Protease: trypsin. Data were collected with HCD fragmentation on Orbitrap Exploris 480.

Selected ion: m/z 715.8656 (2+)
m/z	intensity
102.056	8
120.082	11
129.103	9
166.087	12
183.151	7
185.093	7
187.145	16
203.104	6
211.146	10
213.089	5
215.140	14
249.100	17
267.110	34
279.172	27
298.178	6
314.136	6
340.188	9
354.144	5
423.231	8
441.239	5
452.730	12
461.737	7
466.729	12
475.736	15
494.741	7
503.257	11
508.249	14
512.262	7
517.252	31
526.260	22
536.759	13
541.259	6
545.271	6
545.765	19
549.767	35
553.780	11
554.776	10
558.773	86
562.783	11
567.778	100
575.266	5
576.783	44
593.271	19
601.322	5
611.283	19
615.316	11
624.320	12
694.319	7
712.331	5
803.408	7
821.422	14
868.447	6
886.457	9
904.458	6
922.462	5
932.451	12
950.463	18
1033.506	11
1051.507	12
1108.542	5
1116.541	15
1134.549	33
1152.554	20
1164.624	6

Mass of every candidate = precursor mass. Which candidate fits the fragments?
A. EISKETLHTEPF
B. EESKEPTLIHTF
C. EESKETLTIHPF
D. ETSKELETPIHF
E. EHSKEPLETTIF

E

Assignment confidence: very high, 99%
Assignments: {"102.056": "a1", "120.082": "imm F", "166.087": "y1", "183.151": "int(PL-CO)", "185.093": "int(TT-H2O)", "187.145": "int(TI-CO)", "203.104": "int(TT)", "211.146": "int(PL)", "215.140": "int(TI)", "249.100": "b2-H2O", "267.110": "b2", "279.172": "y2", "340.188": "int(EPL)", "354.144": "b3", "441.239": "int(PLET)", "466.729": "b8-H2O 2+", "475.736": "b8 2+", "517.252": "b9-H2O 2+", "526.260": "b9 2+", "567.778": "b10-H2O 2+", "576.783": "b10 2+", "593.271": "b5-H2O", "611.283": "b5", "624.320": "b11-H2O 2+", "803.408": "b7-H2O", "821.422": "b7", "922.462": "a8", "932.451": "b8-H2O", "950.463": "b8", "1033.506": "b9-H2O", "1051.507": "b9", "1134.549": "b10-H2O", "1152.554": "b10", "1164.624": "y10"}